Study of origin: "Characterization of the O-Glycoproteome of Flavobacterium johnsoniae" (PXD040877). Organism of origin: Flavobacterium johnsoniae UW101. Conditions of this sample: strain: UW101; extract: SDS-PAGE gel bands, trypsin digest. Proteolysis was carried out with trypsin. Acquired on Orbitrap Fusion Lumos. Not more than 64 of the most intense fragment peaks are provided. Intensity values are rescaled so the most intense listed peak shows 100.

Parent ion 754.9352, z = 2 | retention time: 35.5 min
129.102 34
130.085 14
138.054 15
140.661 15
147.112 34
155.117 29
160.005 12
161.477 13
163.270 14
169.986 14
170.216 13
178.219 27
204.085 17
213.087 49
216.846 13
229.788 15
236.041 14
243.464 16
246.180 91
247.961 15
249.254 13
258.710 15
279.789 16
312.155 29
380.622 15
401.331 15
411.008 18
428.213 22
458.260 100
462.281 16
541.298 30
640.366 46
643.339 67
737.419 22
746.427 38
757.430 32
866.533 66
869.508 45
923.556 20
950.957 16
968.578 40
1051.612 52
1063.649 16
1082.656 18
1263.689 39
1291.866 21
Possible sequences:
1) [Delta:H(2)C(2)]-KGSEIVLIGQPDVK - low, 45%
Measured neutral mass: 1507.856 Da
What each peak is:
| m/z | ion |
|---|---|
| 129.102 | y1-H2O |
| 130.085 | y1-NH3 |
| 147.112 | y1 |
| 155.117 | b1 |
| 213.087 | int(PD) |
| 246.180 | y2 |
| 312.155 | int(PDV) |
| 428.213 | b4 |
| 458.260 | y4 |
| 462.281 | b9(2+) |
| 541.298 | b5 |
| 640.366 | b6 |
| 643.339 | y6 |
| 746.427 | prec-NH3(2+) |
| 866.533 | b8 |
| 869.508 | y8 |
| 923.556 | b9 |
| 968.578 | y9 |
| 1051.612 | b10 |
| 1063.649 | y10-H2O |
| 1263.689 | b12 |